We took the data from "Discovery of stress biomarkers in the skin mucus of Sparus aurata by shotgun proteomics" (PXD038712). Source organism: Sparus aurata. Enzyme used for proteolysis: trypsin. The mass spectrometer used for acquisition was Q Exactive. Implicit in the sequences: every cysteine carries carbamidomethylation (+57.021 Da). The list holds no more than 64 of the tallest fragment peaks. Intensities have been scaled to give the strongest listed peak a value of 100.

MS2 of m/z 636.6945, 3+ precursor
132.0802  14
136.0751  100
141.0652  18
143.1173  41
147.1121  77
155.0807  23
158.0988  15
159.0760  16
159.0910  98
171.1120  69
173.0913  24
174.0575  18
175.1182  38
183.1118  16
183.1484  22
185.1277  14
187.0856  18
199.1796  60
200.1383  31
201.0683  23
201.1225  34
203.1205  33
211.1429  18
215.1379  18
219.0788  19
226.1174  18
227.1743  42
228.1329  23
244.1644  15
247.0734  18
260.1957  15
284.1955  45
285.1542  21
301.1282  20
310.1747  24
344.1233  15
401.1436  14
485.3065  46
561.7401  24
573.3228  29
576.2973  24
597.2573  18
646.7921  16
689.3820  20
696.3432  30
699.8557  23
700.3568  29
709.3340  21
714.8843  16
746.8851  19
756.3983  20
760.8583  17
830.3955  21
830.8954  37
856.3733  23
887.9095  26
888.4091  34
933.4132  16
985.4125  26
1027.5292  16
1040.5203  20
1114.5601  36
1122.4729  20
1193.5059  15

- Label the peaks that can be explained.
  y(1) +K = 147.11 | y(2) +L = 260.20 | y(4) +PQ = 485.31 | y(8) = 1027.53 | y(9) +S = 1114.56 | y(12)(2+) +GNL = 699.86 | y(13)(2+) +I = 756.40 | b(2) +VA = 171.11 | b(3) +L = 284.20 | a(2) = 143.12 | int IGN = 285.15 | imm. Y = 136.08 | y(12)(2+) M+1 = 700.36

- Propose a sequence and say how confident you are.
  {"VALLIGNLSYQNHPQLK": "99%"}